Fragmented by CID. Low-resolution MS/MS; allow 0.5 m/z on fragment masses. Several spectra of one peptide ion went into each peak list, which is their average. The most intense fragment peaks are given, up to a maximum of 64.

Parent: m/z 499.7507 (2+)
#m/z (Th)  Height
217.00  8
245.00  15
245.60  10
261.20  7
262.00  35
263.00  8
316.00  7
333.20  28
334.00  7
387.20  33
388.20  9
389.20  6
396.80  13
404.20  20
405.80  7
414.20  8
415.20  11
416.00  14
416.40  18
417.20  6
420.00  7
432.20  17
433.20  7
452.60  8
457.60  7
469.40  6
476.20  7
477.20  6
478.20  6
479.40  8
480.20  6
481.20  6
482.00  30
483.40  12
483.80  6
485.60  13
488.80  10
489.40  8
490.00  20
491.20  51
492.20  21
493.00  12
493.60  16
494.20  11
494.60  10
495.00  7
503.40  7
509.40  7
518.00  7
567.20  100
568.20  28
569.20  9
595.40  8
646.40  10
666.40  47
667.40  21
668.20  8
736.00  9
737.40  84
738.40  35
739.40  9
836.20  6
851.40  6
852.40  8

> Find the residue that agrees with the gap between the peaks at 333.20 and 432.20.
Peak-to-peak difference 99.00; matches valine (V), residue mass 99.07.

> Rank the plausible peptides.
FNAVYQEK
Estimated probability: 0.99

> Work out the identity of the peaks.
245.00 [b2-17], 262.00 [b2], 316.00 [b3-17], 333.20 [b3], 387.20 [y3-17], 388.20 [y3-17 isotope], 404.20 [y3], 414.20 [b4-18], 415.20 [b4-17], 432.20 [b4], 433.20 [b4 isotope], 491.20 [precursor-18(2+)], 567.20 [y4], 568.20 [y4 isotope], 595.40 [b5], 666.40 [y5], 667.40 [y5 isotope], 737.40 [y6], 738.40 [y6 isotope], 851.40 [y7], 852.40 [b7]

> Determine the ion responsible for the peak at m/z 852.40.
The peak at m/z 852.40 belongs to b7, i.e. the first 7 residues (FNAVYQE), charge 1+.

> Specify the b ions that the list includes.
b2, b3, b4, b5 and b7.